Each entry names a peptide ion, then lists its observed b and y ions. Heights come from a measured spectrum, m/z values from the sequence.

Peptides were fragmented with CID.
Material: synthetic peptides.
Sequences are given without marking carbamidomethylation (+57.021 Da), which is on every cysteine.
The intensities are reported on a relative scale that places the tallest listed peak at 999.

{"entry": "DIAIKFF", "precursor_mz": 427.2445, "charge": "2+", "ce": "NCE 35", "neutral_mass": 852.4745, "masses": [166.0863, 229.1183, 300.1554, 313.1547, 413.2395, 441.2496, 554.3337, 625.3708, 688.4028], "heights": [30, 400, 90, 30, 60, 60, 130, 999, 30], "annotation": ["y1", "b2", "b3", "y2", "b4", "y3", "y4", "y5", "b6"]}

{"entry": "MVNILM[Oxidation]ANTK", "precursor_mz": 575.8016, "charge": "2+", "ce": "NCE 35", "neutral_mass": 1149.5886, "masses": [231.1162, 248.1605, 345.1591, 362.2034, 433.2405, 458.2432, 460.7471, 510.2813, 580.2759, 693.3600, 718.3626, 789.3997, 806.4440, 903.4427, 920.4870, 1004.4904, 1019.5554], "heights": [186, 51, 339, 119, 186, 372, 119, 85, 34, 999, 152, 102, 237, 186, 915, 102, 51], "annotation": ["b2", "y2", "b3", "y3", "y4", "b4", "y8 2+", "y9 2+", "y5", "y6", "b6", "b7", "y7", "b8", "y8", "b9", "y9"]}

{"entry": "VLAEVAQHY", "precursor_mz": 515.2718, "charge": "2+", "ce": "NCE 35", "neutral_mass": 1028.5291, "masses": [182.0812, 213.1598, 284.1969, 319.1401, 409.1956, 413.2395, 424.7349, 447.1987, 465.7376, 583.3450, 617.3042, 711.4036, 746.3468, 817.3839, 848.4625, 930.4680], "heights": [20, 280, 90, 190, 70, 180, 120, 90, 50, 80, 260, 40, 200, 999, 70, 30], "annotation": ["y1", "b2", "b3", "y2", "y7 2+", "b4", "b8 2+", "y3", "y8 2+", "b6", "y5", "b7", "y6", "y7", "b8", "y8"]}

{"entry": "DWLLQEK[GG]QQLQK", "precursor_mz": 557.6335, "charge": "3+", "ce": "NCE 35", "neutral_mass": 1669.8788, "masses": [275.1714, 302.1135, 388.2554, 415.1976, 443.7589, 508.2802, 514.2640, 516.3140, 528.2817, 572.3094, 578.2933, 628.8515, 642.3226, 644.3726, 656.3402, 685.3936, 698.8646, 762.8939, 778.4332, 785.3828, 886.5105, 1015.5531], "heights": [30, 330, 30, 120, 70, 90, 60, 30, 70, 90, 20, 500, 20, 60, 30, 999, 20, 50, 10, 20, 20, 30], "annotation": ["y2", "b2", "y3", "b3", "y6 2+", "y7 2+", "b7 2+", "y4", "b4", "y8 2+", "b8 2+", "y9 2+", "b9 2+", "y5", "b5", "y10 2+", "b10 2+", "b11 2+", "y11 2+", "b6", "y6", "y7"]}

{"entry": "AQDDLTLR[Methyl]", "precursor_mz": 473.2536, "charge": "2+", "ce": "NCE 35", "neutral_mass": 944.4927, "masses": [189.1346, 200.1030, 302.2187, 315.1299, 316.1923, 403.2664, 430.1569, 437.7351, 516.3504, 543.2409, 631.3774, 644.2886, 746.4043, 757.3727], "heights": [30, 280, 60, 90, 10, 180, 80, 90, 100, 60, 170, 20, 999, 10], "annotation": ["y1", "b2", "y2", "b3", "y5 2+", "y3", "b4", "y7 2+", "y4", "b5", "y5", "b6", "y6", "b7"]}

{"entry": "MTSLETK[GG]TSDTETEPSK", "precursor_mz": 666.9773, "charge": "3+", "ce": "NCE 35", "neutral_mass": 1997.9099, "masses": [233.0954, 234.1448, 331.1976, 396.1927, 433.2115, 453.7062, 460.2402, 497.2222, 547.2634, 561.2878, 562.2542, 604.7768, 655.3007, 690.3304, 719.8220, 770.3458, 783.8601, 791.3781, 834.8671, 840.4022, 883.9182, 905.4397, 906.4051, 926.9095, 934.4420, 993.4371, 1006.4874, 1094.4847], "heights": [70, 10, 90, 10, 20, 10, 40, 10, 50, 100, 70, 40, 440, 60, 210, 30, 170, 90, 40, 120, 999, 30, 90, 10, 210, 60, 20, 30], "annotation": ["b2", "y2", "y3", "y7 2+", "b4", "y8 2+", "y4", "y9 2+", "b9 2+", "y5", "b5", "b10 2+", "b11 2+", "y6", "b12 2+", "b13 2+", "y13 2+", "y7", "b14 2+", "y14 2+", "y15 2+", "b7", "y8", "b16 2+", "y16 2+", "y9", "b8", "y10"]}

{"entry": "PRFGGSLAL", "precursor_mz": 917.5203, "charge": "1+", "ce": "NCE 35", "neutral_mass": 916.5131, "masses": [316.2231, 401.2296, 458.2510, 460.2766, 515.2725, 517.2980, 602.3045, 664.3665, 715.3886, 786.4257, 820.4676], "heights": [10, 90, 110, 20, 290, 40, 160, 80, 270, 999, 220], "annotation": ["y3", "b3", "b4", "y5", "b5", "y6", "b6", "y7", "b7", "b8", "y8"]}

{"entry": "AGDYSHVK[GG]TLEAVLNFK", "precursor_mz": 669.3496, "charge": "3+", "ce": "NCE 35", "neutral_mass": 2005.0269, "masses": [244.0928, 261.1577, 294.1812, 310.6920, 316.1272, 346.2105, 365.6614, 407.1561, 408.2242, 410.7318, 467.2738, 486.7303, 494.1881, 517.7977, 521.3082, 537.2542, 593.7962, 620.3766, 631.2471, 638.8666, 658.3175, 688.4008, 691.4138, 693.8361, 730.3155, 743.3702, 756.9303, 799.9123, 800.4463, 820.4564, 856.9338, 881.9780, 930.4680, 933.5404, 939.4915, 968.0021, 972.4534, 1034.5880, 1073.5011, 1186.5851], "heights": [160, 90, 60, 20, 20, 20, 30, 50, 240, 30, 100, 330, 70, 260, 440, 230, 579, 599, 360, 330, 849, 150, 789, 350, 340, 390, 130, 100, 340, 999, 70, 260, 260, 210, 410, 220, 180, 210, 60, 20], "annotation": ["b3", "y4 2+", "y2", "y5 2+", "b6 2+", "y6 2+", "b7 2+", "b4", "y3", "y7 2+", "y8 2+", "b8 2+", "b5", "y9 2+", "y4", "b9 2+", "b10 2+", "y5", "b6", "y10 2+", "b11 2+", "y11 2+", "y6", "b12 2+", "b7", "b13 2+", "y12 2+", "b14 2+", "y13 2+", "y7", "b15 2+", "y14 2+", "b16 2+", "y8", "y15 2+", "y16 2+", "b8", "y9", "b9", "b10"]}